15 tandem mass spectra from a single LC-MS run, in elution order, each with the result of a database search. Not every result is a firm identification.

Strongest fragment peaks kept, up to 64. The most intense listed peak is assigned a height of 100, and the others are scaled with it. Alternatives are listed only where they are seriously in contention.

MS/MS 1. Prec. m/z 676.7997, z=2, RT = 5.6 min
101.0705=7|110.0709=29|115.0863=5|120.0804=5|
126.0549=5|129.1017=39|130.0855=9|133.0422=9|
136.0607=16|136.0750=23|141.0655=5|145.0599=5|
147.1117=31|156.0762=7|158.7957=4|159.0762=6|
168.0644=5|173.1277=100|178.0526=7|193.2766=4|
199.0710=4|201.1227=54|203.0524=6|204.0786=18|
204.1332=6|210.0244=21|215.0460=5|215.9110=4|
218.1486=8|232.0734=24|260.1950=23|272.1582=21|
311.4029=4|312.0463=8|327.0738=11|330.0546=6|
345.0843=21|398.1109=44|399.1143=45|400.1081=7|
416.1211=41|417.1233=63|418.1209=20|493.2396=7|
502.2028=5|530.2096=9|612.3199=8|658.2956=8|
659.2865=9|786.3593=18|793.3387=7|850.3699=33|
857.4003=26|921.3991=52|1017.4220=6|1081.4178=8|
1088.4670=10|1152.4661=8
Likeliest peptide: SIAC(cam)AGNE(cam)M(ox)QAK
Match confidence: 75%
Alternative assignments: anything else (confidence 25%)
Assignments:
147.1117,y(1)+
218.1486,y(2)+
493.2396,y(4)+
793.3387,y(6)+
850.3699,y(7)+
921.3991,y(8)+
1081.4178,y(9)+
1152.4661,y(10)+
201.1227,b(2)+
272.1582,b(3)+
129.1017,y(1)-H2O+
130.0855,y(1)-NH3+
857.4003,y(8)-CH4SO+
1088.4670,y(10)-CH4SO+
173.1277,a(2)+
101.0705,imm Q
133.0422,imm C(cam)

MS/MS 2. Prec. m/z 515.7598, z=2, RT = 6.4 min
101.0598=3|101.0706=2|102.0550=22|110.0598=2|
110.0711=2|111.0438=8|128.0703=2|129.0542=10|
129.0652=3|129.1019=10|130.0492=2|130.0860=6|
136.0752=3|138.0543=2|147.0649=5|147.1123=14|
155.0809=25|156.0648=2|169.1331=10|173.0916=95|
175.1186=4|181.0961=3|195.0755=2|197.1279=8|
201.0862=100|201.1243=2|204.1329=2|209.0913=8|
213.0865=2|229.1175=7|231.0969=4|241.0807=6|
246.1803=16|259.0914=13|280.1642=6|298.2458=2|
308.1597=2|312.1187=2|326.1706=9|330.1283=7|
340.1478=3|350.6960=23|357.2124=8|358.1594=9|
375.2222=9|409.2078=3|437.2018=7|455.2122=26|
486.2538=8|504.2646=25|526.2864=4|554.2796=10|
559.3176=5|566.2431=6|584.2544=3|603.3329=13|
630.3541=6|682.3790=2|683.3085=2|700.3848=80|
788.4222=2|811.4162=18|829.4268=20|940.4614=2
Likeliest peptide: AEEPVEEVK selected as M+1
Match confidence: 99%
Alternative assignments: none
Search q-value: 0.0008
Residues the ladder does not order: A1-E2
Assignments:
147.1123,y(1)+
246.1803,y(2)+
375.2222,y(3)+
504.2646,y(4)+
603.3329,y(5)+
700.3848,y(6)+
350.6960,y(6)++
829.4268,y(7)+
201.0862,b(2)+
330.1283,b(3)+
129.1019,y(1)-H2O+
130.0860,y(1)-NH3+
357.2124,y(3)-H2O+
486.2538,y(4)-H2O+
682.3790,y(6)-H2O+
811.4162,y(7)-H2O+
940.4614,y(8)-H2O+
312.1187,b(3)-H2O+
173.0916,a(2)+
169.1331,int PV-CO
197.1279,int PV
201.1243,int VE-CO
229.1175,int VE
231.0969,int EE-CO
241.0807,int EE-H2O
259.0914,int EE
308.1597,int EPV-H2O
326.1706,int EPV
340.1478,int VEE-H2O
358.1594,int VEE
455.2122,int EEPV
554.2796,int PVEEV
102.0550,imm E

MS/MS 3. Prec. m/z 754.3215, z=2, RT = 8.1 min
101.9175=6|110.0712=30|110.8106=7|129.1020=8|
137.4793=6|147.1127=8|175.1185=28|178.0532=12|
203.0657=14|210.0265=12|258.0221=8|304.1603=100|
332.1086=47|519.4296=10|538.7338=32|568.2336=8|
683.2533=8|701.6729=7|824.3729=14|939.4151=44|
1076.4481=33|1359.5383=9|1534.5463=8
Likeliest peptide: SDEVHDEIYDER selected as M+1
Match confidence: 99%
Alternative assignments: none
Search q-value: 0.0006
Residues the ladder does not order: S1-D2, E7-D10
Assignments:
175.1185,y(1)+
304.1603,y(2)+
824.3729,y(6)+
1076.4481,y(8)+
538.7338,y(8)++
203.0657,b(2)+
332.1086,b(3)+
568.2336,b(5)+
683.2533,b(6)+
110.0712,imm H

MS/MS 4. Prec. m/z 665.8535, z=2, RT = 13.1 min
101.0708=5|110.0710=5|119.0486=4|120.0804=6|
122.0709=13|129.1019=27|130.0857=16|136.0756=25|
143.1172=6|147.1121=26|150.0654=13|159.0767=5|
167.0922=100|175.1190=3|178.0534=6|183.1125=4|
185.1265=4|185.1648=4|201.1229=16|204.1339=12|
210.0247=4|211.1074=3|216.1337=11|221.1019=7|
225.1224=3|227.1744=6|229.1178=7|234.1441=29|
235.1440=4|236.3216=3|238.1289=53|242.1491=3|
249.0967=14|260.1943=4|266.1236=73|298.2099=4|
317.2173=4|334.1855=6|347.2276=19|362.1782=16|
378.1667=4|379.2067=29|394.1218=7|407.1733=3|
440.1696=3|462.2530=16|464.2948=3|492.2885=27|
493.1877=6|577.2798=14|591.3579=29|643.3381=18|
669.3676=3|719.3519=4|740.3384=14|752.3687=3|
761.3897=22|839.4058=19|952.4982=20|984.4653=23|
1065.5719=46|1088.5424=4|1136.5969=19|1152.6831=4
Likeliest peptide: (cam)-HALIVYDDLSK
Match confidence: 50%
Alternative assignments: H(cam)ALIVYDDLSK (confidence 20%); anything else (confidence 30%)
Same sequence; the site is what is uncertain.
Assignments (first sequence):
147.1121,y(1)+
234.1441,y(2)+
347.2276,y(3)+
462.2530,y(4)+
577.2798,y(5)+
740.3384,y(6)+
839.4058,y(7)+
952.4982,y(8)+
1065.5719,y(9)+
266.1236,b(2)+
379.2067,b(3)+
492.2885,b(4)+
591.3579,b(5)+
984.4653,b(8)+
129.1019,y(1)-H2O+
130.0857,y(1)-NH3+
216.1337,y(2)-H2O+
167.0922,a(1)+
238.1289,a(2)+
464.2948,a(4)+
183.1125,int LS-H2O
185.1265,int AL
201.1229,int LS
227.1744,int LI
229.1178,int DL
298.2099,int ALI
378.1667,int VYD
394.1218,int YDD
493.1877,int VYDD
110.0710,imm H
136.0756,imm Y

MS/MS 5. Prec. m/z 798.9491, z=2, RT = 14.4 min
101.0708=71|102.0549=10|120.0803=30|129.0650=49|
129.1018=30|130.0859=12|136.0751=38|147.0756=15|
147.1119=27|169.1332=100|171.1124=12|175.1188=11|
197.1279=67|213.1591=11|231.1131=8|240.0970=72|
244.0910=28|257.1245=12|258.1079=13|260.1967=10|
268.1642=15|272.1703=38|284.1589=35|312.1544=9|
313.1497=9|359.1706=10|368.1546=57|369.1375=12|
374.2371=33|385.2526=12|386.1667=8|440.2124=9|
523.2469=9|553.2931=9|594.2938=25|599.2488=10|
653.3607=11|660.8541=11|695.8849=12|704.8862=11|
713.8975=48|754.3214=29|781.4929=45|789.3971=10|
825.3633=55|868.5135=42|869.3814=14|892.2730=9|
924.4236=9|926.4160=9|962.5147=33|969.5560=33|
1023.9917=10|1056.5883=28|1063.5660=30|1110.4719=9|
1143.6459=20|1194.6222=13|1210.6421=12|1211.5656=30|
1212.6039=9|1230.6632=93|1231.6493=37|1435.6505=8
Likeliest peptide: VAPVSSSTSPISVIPR
Match confidence: 99%
Alternative assignments: none
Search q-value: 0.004
Residues the ladder does not order: V1-A2, P10-V13
Assignments:
175.1188,y(1)+
272.1703,y(2)+
385.2526,y(3)+
781.4929,y(7)+
868.5135,y(8)+
969.5560,y(9)+
1056.5883,y(10)+
1143.6459,y(11)+
1230.6632,y(12)+
713.8975,y(14)++
171.1124,b(2)+
268.1642,b(3)+
704.8862,y(14)-H2O++
1194.6222,b(13)-H2O+
284.1589,int PVS

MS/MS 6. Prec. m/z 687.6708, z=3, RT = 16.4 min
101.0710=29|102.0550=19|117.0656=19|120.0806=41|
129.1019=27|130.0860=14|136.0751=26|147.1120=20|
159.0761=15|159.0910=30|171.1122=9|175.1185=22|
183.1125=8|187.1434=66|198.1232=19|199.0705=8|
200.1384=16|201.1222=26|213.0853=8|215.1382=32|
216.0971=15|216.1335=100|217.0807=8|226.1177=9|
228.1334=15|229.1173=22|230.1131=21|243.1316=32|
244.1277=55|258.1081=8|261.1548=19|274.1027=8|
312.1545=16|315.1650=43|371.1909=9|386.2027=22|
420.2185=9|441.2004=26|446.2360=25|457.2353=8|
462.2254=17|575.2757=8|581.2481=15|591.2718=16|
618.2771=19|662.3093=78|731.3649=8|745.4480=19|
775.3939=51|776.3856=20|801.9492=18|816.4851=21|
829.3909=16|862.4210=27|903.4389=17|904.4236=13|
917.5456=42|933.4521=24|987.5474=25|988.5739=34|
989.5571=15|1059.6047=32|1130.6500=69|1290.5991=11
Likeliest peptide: LEQELSEVQ(deam)TQLSEANNK
Match confidence: 50%
Alternative assignments: LEQELSEVQTQ(deam)LSEANNK (confidence 35%); anything else (confidence 15%)
Assignments (first sequence):
147.1120,y(1)+
261.1548,y(2)+
446.2360,y(4)+
575.2757,y(5)+
662.3093,y(6)+
775.3939,y(7)+
903.4389,y(8)+
243.1316,b(2)+
371.1909,b(3)+
829.3909,b(7)+
129.1019,y(1)-H2O+
130.0860,y(1)-NH3+
244.1277,y(2)-NH3+
215.1382,a(2)+
101.0710,imm Q
102.0550,imm E

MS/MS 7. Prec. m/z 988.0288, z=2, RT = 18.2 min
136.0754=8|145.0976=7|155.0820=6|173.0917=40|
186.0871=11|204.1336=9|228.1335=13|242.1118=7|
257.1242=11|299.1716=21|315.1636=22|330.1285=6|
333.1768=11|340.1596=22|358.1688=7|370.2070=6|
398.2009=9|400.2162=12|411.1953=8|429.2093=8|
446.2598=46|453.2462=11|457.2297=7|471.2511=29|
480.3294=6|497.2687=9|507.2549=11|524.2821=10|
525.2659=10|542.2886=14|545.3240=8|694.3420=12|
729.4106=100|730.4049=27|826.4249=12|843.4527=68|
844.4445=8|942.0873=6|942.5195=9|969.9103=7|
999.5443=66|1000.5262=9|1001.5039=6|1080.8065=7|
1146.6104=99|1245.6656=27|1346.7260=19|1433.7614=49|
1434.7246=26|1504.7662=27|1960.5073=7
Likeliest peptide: TALNAASTVFGVNPSVLE(cam)K
Match confidence: 55%
Alternative assignments: TALNAASTVFGVNPSVLEK(cam) (confidence 15%); anything else (confidence 30%)
Same sequence; the site is what is uncertain.
Assignments (first sequence):
333.1768,y(2)+
446.2598,y(3)+
545.3240,y(4)+
729.4106,y(6)+
843.4527,y(7)+
942.5195,y(8)+
999.5443,y(9)+
1146.6104,y(10)+
1245.6656,y(11)+
1346.7260,y(12)+
1433.7614,y(13)+
173.0917,b(2)+
400.2162,b(4)+
471.2511,b(5)+
542.2886,b(6)+
315.1636,y(2)-H2O+
826.4249,y(7)-NH3+
155.0820,b(2)-H2O+
453.2462,b(5)-H2O+
524.2821,b(6)-H2O+
525.2659,b(6)-NH3+
145.0976,a(2)+
186.0871,int NA
228.1335,int LN
257.1242,int NAA
299.1716,int ALN
370.2070,int ALNA
398.2009,int VNPS

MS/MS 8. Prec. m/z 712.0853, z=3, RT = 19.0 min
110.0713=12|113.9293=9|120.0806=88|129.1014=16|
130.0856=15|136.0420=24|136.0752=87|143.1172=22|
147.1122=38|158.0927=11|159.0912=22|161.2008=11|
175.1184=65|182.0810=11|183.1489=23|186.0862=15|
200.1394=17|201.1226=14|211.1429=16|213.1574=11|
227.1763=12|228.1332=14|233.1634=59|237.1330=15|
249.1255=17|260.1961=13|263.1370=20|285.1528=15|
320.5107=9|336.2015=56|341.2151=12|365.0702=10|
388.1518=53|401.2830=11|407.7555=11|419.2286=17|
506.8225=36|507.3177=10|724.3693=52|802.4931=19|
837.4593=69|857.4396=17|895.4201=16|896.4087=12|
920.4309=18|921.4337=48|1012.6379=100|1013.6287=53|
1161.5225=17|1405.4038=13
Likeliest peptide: VHVPSFGIVGQPLTQSIIIK selected as M+1
Match confidence: 90%
Alternative assignments: none
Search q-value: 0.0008
Residues the ladder does not order: V1-H2, P4-G7, V9-Q11, P12-L13, T14-I18
Assignments:
147.1122,y(1)+
260.1961,y(2)+
802.4931,y(7)+
1012.6379,y(9)+
506.8225,y(9)++
237.1330,b(2)+
336.2015,b(3)+
724.3693,b(7)+
837.4593,b(8)+
419.2286,b(8)++
129.1014,y(1)-H2O+
130.0856,y(1)-NH3+
285.1528,int VGQ
110.0713,imm H
120.0806,imm F

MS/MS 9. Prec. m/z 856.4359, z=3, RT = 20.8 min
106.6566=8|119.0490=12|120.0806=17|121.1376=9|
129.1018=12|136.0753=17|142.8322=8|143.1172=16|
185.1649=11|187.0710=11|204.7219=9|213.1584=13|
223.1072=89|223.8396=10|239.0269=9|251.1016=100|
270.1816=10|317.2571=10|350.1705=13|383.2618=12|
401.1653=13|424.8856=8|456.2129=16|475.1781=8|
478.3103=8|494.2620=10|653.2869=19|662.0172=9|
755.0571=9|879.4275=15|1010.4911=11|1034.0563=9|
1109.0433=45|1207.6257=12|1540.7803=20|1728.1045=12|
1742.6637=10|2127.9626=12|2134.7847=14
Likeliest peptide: SYVPSTDLYPHVISQLISTAC(cam)SK selected as M+1
Match confidence: 60%
Alternative assignments: anything else (confidence 40%)
Assignments:
653.2869,y(6)+
1207.6257,y(11)+
1540.7803,y(14)+
1109.0433,y(20)++
251.1016,b(2)+
350.1705,b(3)+
129.1018,y(1)-H2O+
223.1072,a(2)+
185.1649,int VI-CO
213.1584,int VI
401.1653,int PSTD
136.0753,imm Y

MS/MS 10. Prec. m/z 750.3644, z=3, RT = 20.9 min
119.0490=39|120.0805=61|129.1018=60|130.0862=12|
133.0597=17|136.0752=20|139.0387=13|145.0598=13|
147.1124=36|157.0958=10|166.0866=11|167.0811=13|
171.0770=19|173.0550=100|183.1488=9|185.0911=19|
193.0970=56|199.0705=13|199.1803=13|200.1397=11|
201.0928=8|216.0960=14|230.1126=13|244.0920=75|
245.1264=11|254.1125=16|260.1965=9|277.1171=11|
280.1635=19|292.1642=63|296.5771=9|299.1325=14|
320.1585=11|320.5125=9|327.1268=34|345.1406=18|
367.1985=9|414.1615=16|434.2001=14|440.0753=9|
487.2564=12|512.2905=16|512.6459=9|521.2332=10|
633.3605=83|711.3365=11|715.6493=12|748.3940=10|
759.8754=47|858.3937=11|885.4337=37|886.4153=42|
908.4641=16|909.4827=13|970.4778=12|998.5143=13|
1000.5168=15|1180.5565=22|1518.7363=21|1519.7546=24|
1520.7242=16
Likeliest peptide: DGATSPSLPFFEIHDPEFIK selected as M+2
Match confidence: 90%
Alternative assignments: none
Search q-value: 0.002
Residues the ladder does not order: D1-G2, P6-L8, P9-E12, P16-F18
Assignments:
147.1124,y(1)+
260.1965,y(2)+
633.3605,y(5)+
748.3940,y(6)+
885.4337,y(7)+
998.5143,y(8)+
1518.7363,y(12)+
759.8754,y(12)++
908.4641,y(15)++
173.0550,b(2)+
244.0920,b(3)+
345.1406,b(4)+
129.1018,y(1)-H2O+
130.0862,y(1)-NH3+
327.1268,b(4)-H2O+
414.1615,b(5)-H2O+
711.3365,b(8)-H2O+
145.0598,a(2)+
216.0960,a(3)+
157.0958,int SP-CO
167.0811,int SP-H2O
185.0911,int SP
230.1126,int GAT
245.1264,int PF
277.1171,int FE
487.2564,int PEFI
120.0805,imm F

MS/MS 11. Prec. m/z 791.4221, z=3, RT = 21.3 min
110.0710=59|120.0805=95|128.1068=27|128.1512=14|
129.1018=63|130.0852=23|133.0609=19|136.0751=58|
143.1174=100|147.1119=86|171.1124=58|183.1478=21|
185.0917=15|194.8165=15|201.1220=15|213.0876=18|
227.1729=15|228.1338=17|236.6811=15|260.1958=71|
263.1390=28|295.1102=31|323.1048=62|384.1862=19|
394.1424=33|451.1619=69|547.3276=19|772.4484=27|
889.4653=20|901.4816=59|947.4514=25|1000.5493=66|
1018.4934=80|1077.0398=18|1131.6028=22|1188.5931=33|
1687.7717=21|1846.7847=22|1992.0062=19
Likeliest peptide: GIETPLGVLSM(ox)EQVENGELVLK selected as M+1
Match confidence: 90%
Alternative assignments: none
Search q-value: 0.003
Residues the ladder does not order: G1-I2, E3-Q13, N16-E18, L19-V20
Assignments:
147.1119,y(1)+
260.1958,y(2)+
236.6811,y(4)++
772.4484,y(7)+
901.4816,y(8)+
1000.5493,y(9)+
171.1124,b(2)+
129.1018,y(1)-H2O+
130.0852,y(1)-NH3+
143.1174,a(2)+

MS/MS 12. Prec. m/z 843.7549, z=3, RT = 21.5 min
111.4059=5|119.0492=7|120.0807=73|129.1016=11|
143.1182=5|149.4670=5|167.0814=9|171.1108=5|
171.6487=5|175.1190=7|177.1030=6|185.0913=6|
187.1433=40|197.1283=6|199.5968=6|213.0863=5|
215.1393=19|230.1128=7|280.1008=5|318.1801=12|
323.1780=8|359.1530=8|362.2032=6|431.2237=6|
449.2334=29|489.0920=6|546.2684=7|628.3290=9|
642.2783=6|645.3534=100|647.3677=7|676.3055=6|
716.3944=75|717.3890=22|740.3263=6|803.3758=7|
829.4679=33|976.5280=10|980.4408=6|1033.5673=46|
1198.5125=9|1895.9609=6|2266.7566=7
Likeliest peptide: TITQEFTFDDPSIGFIAPVSNTK selected as M+1
Match confidence: 90%
Alternative assignments: none
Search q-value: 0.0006
Residues the ladder does not order: T1-I2, T3-D10, P11-I13, P18-V19, N21-K23
Assignments:
362.2032,y(3)+
449.2334,y(4)+
645.3534,y(6)+
323.1780,y(6)++
716.3944,y(7)+
829.4679,y(8)+
976.5280,y(9)+
1033.5673,y(10)+
215.1393,b(2)+
1198.5125,b(10)+
129.1016,y(1)-H2O+
431.2237,y(4)-H2O+
628.3290,y(6)-NH3+
197.1283,b(2)-H2O+
187.1433,a(2)+
143.1182,int IG-CO
167.0814,int PS-H2O
171.1108,int IG
185.0913,int PS
213.0863,int DP
230.1128,int TQ
318.1801,int IGF
359.1530,int TQE
120.0807,imm F

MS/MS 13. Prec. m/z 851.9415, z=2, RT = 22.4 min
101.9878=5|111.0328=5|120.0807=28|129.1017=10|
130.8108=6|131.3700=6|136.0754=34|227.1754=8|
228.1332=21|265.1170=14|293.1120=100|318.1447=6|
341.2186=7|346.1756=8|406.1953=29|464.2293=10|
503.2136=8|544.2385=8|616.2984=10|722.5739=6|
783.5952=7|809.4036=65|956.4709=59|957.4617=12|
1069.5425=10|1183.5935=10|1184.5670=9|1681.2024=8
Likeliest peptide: YEILNIFPFTSETK selected as M+1
Match confidence: 99%
Alternative assignments: none
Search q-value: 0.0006
Residues the ladder does not order: Y1-E2, P8-T10, S11-K14
Assignments:
464.2293,y(4)+
809.4036,y(7)+
956.4709,y(8)+
1069.5425,y(9)+
1183.5935,y(10)+
293.1120,b(2)+
406.1953,b(3)+
129.1017,y(1)-H2O+
616.2984,b(5)-NH3+
265.1170,a(2)+
227.1754,int IL
228.1332,int LN
341.2186,int ILN
346.1756,int PFT
120.0807,imm F
136.0754,imm Y

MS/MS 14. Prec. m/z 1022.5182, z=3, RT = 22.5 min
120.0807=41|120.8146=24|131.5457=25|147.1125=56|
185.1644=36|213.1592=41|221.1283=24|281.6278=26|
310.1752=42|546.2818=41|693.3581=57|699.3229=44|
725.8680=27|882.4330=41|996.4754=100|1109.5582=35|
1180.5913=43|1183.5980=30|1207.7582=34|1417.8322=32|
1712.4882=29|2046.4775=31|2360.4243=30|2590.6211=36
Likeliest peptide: VIENENPDGILVTFGGQTALNC(cam)GIELYK selected as M+1
Match confidence: 90%
Alternative assignments: none
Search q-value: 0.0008
Residues the ladder does not order: V1-I2, E3-N6, P7-T18, C22-L26
Assignments:
147.1125,y(1)+
310.1752,y(2)+
882.4330,y(7)+
996.4754,y(8)+
1109.5582,y(9)+
1180.5913,y(10)+
1183.5980,y(22)++
213.1592,b(2)+
699.3229,b(6)+
546.2818,y(9)-H2O++
185.1644,a(2)+
120.0807,imm F

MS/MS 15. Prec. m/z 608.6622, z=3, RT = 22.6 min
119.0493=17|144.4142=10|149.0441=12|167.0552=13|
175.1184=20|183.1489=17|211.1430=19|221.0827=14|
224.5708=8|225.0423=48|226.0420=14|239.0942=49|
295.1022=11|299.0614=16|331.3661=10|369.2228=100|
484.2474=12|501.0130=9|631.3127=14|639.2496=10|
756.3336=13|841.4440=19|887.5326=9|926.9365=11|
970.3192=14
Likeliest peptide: VWHFEGLIPLFDPPR selected as M+1
Match confidence: 90%
Alternative assignments: none
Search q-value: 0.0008
Residues the ladder does not order: V1-G6, P9-L10
Assignments:
175.1184,y(1)+
369.2228,y(3)+
484.2474,y(4)+
631.3127,y(5)+
841.4440,y(7)+
756.3336,b(6)+

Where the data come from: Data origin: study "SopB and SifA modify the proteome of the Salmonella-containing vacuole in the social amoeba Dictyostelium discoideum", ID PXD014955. The study covers Dictyostelium discoideum and Salmonella enterica subsp. enterica serovar Typhimurium str. 14028S. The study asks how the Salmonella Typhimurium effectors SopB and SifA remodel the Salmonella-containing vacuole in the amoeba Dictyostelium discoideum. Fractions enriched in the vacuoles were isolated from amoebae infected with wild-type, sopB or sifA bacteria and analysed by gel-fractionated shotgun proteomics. Sample details: fraction: gel slice 2. The digestion used trypsin. Mass spectrometer Q Exactive, fragmentation HCD.